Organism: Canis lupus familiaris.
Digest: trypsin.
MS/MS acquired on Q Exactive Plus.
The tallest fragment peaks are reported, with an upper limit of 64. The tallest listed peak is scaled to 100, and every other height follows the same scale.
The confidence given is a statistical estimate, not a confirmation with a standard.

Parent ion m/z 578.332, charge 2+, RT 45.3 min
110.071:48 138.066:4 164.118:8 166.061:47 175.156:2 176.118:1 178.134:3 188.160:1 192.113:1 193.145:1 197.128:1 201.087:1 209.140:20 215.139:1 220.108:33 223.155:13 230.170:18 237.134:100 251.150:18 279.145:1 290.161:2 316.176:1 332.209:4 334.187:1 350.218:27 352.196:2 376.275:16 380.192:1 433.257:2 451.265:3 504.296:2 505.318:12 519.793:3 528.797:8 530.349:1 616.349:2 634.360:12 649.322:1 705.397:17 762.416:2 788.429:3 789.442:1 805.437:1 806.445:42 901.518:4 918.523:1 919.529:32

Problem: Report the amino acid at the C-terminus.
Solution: K, that is, lysine.

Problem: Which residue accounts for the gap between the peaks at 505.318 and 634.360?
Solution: Between the peaks lies a gap of 129.042, matching glutamate (E), for which the residue mass is 129.043.

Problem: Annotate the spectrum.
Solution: 376.28 [y1 +K[TMT6plex]], 505.32 [y2 +E], 634.36 [y3 +E], 705.40 [y4 +A], 806.45 [y5 +T], 919.53 [y6 +L], 528.80 [y7 2+ +H], 237.13 [b2 +VH], 350.22 [b3 +L], 451.27 [b4 +T], 616.35 [y3-H2O], 788.43 [y5-H2O], 901.52 [y6-H2O], 519.79 [y7-H2O 2+], 332.21 [b3-H2O], 433.26 [b4-H2O], 504.30 [b5-H2O], 209.14 [a2], 197.13 [internal LT-H2O], 201.09 [internal AE], 215.14 [internal LT], 223.16 [internal HL-CO], 251.15 [internal HL], 334.19 [internal HLT-H2O], 352.20 [internal HLT], 110.07 [immonium H], 230.17 [whole tag]

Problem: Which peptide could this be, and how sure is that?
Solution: VHLTAEEK[TMT6plex]
Match confidence: 99%
Other possibilities: none

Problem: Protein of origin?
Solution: Hemoglobin subunit beta (HBB, P60524), residues 1 to 8 (not unique: other genes encoding it, 5).

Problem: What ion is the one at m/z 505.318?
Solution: The peak at m/z 505.318 is assigned to y2, which represents the last 2 residues (EK), charge 1+.